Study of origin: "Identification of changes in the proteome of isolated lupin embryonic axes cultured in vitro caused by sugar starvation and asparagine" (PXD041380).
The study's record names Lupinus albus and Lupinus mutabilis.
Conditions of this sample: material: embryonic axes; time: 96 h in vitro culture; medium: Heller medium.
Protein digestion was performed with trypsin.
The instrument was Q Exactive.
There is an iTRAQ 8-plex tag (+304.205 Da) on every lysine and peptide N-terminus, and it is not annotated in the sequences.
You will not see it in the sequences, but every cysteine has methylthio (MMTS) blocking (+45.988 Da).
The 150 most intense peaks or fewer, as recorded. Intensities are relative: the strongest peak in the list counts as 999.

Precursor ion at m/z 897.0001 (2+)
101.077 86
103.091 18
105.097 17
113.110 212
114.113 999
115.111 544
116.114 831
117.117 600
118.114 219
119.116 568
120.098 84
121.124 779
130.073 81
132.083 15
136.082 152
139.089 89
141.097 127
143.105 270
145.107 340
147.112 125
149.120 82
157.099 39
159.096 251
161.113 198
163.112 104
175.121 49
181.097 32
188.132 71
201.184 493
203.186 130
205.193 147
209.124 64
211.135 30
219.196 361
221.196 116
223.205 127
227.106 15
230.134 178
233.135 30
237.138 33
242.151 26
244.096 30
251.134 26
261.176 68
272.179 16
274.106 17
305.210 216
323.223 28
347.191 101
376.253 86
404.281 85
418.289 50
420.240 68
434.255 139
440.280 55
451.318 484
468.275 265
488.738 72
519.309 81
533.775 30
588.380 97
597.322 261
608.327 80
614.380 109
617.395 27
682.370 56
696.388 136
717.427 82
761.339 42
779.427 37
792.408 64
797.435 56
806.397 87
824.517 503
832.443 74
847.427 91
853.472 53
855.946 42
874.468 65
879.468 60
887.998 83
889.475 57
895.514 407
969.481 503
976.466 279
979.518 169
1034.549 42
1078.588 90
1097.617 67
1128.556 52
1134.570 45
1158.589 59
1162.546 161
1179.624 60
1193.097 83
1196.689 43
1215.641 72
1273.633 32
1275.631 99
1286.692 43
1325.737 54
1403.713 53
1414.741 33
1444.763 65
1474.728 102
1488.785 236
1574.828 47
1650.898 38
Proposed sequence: YEVTGDPLYK
Probability correct: 99%
Alternatives: none close
PTMs: only the fixed ones; Monoisotopic mass: 1791.9868 Da; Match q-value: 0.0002; Neutral mass: 1791.986 Da; Residues whose order the peaks leave open: G5-D6, P7-L8
Labelled peaks:
451.318  y1
614.380  y2
824.517  y4
1097.617  y7
1196.689  y8
1325.737  y9
468.275  b1
597.322  b2
696.388  b3
797.435  b4
969.481  b6
1179.624  b8
779.427  b4-H2O
440.280  a1
887.998  precursor-H2O^2
274.106  internal TGD
305.210  cleaved tag
113.110  reporter ion
114.113  reporter ion
115.111  reporter ion
116.114  reporter ion
117.117  reporter ion
118.114  reporter ion
119.116  reporter ion